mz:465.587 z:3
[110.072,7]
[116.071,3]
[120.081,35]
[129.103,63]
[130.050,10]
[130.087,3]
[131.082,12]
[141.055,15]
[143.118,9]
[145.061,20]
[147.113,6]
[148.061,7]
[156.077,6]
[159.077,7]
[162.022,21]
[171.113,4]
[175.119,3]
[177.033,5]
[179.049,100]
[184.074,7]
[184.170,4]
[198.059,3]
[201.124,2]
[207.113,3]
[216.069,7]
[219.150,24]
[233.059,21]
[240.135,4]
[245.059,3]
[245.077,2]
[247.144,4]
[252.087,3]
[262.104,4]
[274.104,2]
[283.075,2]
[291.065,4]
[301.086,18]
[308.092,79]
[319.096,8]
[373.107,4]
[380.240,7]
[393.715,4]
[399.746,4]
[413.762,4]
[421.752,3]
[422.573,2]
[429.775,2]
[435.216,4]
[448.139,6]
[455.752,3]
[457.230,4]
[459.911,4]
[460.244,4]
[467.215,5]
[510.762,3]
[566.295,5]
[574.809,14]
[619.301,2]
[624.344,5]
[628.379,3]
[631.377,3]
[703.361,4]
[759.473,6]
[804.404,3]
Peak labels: 120.081: imm. F | 130.050: y1-H2O | 148.061: y1 | 219.150: a2 | 245.077: y2-NH3 | 247.144: b2 | 262.104: y2 | 459.911: prec-NH3³⁺ | 460.244: prec-NH3³⁺ M+1 | 510.762: y8²⁺ | 566.295: y9-NH3²⁺ | 574.809: y9²⁺
Best candidate: FVKKENKMKNE (0.90)
Modifications: none; Calculated monoisotopic mass: 1393.7388 Da; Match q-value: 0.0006; Measured neutral mass: 1393.739 Da

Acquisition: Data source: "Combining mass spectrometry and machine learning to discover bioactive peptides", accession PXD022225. Sample organism: Mus musculus. No protease was added before measurement. Fragmentation technique: HCD.